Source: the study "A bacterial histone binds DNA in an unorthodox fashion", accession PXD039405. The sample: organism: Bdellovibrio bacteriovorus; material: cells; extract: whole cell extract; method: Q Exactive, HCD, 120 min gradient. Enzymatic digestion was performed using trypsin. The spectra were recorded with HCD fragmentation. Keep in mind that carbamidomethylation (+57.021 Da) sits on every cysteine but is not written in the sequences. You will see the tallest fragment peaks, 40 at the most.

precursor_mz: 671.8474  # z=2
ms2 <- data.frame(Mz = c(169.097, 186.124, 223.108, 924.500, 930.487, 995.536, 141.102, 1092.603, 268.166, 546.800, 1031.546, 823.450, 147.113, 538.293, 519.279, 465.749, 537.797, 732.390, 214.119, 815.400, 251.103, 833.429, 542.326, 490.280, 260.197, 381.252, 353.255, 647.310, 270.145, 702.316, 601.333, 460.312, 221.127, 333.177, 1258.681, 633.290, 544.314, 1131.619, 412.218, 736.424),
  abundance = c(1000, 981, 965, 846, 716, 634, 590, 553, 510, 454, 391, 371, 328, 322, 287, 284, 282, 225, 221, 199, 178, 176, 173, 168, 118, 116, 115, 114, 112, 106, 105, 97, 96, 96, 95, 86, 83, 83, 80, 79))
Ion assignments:
* 147.113 = y1 +K
* 260.197 = y2 +L
* 460.312 = y4 +SI
* 736.424 = y6 +FE
* 823.450 = y7 +S
* 924.500 = y8 +T
* 995.536 = y9 +A
* 1092.603 = y10 +P
* 546.800 = y10²⁺
* 251.103 = b2 +SY
* 537.797 = y10-H2O²⁺
* 538.293 = y10-NH3²⁺
* 223.108 = a2
* 141.102 = int(PA-CO)
* 169.097 = int(PA)
* 270.145 = int(PAT)
* 633.290 = int(PATSFE)
Match: SYPATSFESILK
Certainty: confident
Chemical formula: C62H95N13O20 | Precursor error: -1.0 ppm | Intensity explained: 56% | Backbone bonds with an ion: 8 of 11 | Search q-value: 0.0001 | From protein: histidine kinase (Bd3359, Q6MI20) | Protein positions: 228-239 | Order taken from the database: S1-Y2, F7-E8, S9-I10
Probable second peptide in the scan: NVPAVIYGAVTPTNVSVGEK (3+), giving b2 214.119, y3 333.177, y5 519.279, y7 732.390, y9 930.487